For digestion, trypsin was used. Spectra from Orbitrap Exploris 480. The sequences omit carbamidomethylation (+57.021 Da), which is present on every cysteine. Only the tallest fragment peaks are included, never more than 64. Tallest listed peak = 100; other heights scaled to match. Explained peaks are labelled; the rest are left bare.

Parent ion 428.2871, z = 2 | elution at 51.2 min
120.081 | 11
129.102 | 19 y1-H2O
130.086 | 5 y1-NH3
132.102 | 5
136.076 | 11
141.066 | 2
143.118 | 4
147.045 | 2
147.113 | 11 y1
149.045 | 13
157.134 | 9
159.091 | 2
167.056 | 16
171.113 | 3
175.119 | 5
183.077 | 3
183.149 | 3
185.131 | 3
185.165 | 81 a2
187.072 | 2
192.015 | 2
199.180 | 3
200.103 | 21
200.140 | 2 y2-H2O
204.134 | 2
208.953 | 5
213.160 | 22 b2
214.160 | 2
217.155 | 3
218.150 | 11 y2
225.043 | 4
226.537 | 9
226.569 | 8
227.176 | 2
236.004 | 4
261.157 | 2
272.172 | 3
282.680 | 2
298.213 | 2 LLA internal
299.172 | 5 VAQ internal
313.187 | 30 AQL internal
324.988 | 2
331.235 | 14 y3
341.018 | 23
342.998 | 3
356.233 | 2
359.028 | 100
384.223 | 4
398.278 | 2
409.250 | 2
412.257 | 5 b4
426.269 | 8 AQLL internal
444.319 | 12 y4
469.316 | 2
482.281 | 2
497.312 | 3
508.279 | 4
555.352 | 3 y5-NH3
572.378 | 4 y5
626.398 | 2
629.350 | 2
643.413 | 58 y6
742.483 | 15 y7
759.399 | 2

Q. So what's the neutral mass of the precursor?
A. The calculation (m/z − 1.00728) × 2 returns 854.560 Da.

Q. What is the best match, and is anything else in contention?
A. {"LVAQLLAK": "99%"}

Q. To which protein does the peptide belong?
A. Flavodoxin (CBS1_09955, A0AAE5XCB7), residues 16 to 23.

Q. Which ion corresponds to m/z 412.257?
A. The annotation at m/z 412.257 is b4, which stands for the first 4 residues (LVAQ), charge 1+.